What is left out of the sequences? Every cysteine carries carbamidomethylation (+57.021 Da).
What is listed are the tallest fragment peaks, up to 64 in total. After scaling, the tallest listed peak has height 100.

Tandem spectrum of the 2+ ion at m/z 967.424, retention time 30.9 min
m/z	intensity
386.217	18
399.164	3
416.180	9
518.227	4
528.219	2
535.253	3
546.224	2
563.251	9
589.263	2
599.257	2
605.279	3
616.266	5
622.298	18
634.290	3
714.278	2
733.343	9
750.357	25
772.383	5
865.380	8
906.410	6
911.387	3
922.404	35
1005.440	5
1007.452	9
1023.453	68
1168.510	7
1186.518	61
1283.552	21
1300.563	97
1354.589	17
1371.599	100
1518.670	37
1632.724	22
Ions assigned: none made
Peptide matches: unknown
Observed mass: 1932.833 Da

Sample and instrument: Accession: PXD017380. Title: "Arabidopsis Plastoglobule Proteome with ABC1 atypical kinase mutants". Source organism: Arabidopsis thaliana. Sample details: strain: Col-0; time: 2.5 weeks growth; medium: soil, 16 hour photoperiod. Digestion protease: trypsin. Instrument: Q Exactive.